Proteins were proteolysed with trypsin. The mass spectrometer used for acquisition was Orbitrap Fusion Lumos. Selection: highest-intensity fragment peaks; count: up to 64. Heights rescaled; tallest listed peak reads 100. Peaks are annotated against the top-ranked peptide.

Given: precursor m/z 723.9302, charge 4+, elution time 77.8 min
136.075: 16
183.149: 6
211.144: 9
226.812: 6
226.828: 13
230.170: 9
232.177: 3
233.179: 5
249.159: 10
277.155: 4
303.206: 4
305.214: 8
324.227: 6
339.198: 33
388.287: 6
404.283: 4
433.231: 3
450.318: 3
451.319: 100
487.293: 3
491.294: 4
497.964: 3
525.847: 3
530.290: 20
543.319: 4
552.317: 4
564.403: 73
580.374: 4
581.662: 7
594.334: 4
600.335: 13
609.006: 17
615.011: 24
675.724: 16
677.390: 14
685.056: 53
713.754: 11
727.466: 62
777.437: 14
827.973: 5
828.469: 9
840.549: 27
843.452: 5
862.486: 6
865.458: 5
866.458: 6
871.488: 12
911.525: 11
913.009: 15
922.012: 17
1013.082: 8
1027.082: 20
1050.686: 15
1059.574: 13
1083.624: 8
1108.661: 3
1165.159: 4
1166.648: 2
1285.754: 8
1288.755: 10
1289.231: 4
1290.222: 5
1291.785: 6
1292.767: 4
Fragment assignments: 451.319: y1 +K[TMTpro], 564.403: y2 +L, 727.466: y3 +Y, 840.549: y4 +L, 1050.686: y6 +PL, 525.847: y6^2+, 1108.661: y14^2+, 677.390: b3 +[TMTpro]-TRD, 339.198: b3^2+, 1059.574: b7, 530.290: b7^2+, 497.964: b8^3+ +K[TMTpro], 827.973: b9^2+ +Y, 552.317: b9^3+, 871.488: b10^2+ +S, 922.012: b11^2+ +T, 615.011: b11^3+, 1027.082: b13^2+ +PL, 685.056: b13^3+, 1083.624: b14^2+ +L, 1165.159: b15^2+ +Y, 862.486: b10-18^2+, 913.009: b11-18^2+, 183.149: internal-PL-28, 211.144: internal-PL, 249.159: internal-LY-28, 277.155: internal-LY, 324.227: internal-PLL, 487.293: internal-PLLY, 136.075: imm Y, 305.214: tag ion, 828.469: b9^2+ isotope
Assignment: [TMTpro]-TRDPAVDK[TMTpro]YSTPLLYLK[TMTpro]
Probability correct: 0.99
PTMs: a TMTpro tag on the N-terminus, a TMTpro tag on K8 and a TMTpro tag on K17; Mass error: -0.9 ppm; Explained intensity: 73%; Bonds covered: 10 of 16; Observed mass: 2891.692 Da